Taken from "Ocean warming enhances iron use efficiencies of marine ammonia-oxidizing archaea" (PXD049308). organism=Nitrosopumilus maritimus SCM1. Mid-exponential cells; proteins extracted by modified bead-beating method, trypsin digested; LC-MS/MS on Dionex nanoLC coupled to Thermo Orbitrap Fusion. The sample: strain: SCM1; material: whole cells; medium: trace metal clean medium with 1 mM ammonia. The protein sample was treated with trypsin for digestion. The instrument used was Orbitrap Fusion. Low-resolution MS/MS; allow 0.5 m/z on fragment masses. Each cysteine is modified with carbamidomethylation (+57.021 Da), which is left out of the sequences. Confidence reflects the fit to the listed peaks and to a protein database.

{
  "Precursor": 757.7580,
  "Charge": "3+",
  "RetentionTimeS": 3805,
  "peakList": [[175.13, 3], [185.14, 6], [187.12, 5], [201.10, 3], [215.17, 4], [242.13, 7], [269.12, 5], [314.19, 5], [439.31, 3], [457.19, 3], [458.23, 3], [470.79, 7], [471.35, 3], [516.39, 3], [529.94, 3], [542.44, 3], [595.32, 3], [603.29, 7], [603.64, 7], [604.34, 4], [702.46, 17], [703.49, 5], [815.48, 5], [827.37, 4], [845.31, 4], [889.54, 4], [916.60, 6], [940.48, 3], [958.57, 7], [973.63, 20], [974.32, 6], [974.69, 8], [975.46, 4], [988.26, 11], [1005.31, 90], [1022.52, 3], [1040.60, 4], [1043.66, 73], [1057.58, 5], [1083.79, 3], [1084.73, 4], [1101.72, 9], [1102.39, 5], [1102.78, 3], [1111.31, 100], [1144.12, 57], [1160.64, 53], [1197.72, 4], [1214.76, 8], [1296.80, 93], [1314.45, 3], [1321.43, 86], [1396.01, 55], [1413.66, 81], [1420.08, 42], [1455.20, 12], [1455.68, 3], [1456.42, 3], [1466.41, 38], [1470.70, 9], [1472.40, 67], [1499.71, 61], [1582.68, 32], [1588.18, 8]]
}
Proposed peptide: QSLQTGETLVLQGTLVSLVER
Certainty: strong, 90%
Calculated monoisotopic mass: 2270.2482 Da
Error: +1.8 ppm
Share of listed intensity explained: 18%
Bond coverage: 12 of 20
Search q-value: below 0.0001
Neutral mass: 2270.252 Da
Fragment ions: 175.13 [y1 +R] | 516.39 [y4 +LVE] | 603.29 [y5 +S] | 702.46 [y6 +V] | 815.48 [y7 +L] | 916.60 [y8 +T] | 973.63 [y9 +G] | 1101.72 [y10 +Q] | 1214.76 [y11 +L] | 457.19 [b4] | 845.31 [b8] | 958.57 [b9 +L] | 1057.58 [b10 +V] | 542.44 [y10-H2O²⁺] | 1197.72 [y11-NH3] | 1296.80 [y12-NH3] | 439.31 [b4-H2O] | 827.37 [b8-H2O] | 940.48 [b9-H2O] | 703.49 [y6 isotope]